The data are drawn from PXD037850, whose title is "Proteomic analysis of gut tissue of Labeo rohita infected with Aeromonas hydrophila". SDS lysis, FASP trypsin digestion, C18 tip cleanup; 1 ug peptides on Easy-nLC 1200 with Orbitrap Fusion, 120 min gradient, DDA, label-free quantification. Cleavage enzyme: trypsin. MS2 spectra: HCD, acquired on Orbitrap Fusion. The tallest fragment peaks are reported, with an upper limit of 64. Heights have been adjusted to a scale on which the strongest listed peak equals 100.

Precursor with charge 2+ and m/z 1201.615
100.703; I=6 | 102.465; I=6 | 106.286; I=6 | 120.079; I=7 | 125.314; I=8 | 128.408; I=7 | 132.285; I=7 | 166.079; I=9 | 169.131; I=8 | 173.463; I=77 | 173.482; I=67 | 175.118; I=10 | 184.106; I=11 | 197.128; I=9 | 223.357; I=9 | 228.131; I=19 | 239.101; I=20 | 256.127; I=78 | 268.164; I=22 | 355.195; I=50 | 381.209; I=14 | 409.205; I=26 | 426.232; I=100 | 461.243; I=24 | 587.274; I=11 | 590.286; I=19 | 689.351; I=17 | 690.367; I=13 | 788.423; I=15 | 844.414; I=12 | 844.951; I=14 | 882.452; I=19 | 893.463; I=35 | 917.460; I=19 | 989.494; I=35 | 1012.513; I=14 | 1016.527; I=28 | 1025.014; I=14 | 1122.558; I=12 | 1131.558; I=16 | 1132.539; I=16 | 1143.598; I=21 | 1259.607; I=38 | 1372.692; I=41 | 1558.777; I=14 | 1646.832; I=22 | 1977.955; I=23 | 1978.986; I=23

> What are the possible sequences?
1. (cam)-TPVAPSFSSVIQDVEVVEGSAAR (85%)

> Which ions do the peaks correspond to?
y1 175.118 | y5 461.243 | y6 590.286 | y7 689.351 | y8 788.423 | y9 917.460 | y10 1016.527 | y11 1131.558 | y12 1259.607 | y13 1372.692 | y15 1558.777 | y22^2 1122.558 | b2 256.127 | b3 355.195 | b4 426.232 | b8 844.414 | b11 1143.598 | b10-H2O 1012.513 | a2 228.131 | int(PV-CO) 169.131 | int(PV) 197.128 | int(PVA) 268.164 | F immonium 120.079

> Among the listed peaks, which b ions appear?
b2, b3, b4, b8 and b11.

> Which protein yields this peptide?
Myosin light chain kinase, smooth muscle (ROHU_036044, A0A498NP17), residues 791 to 813.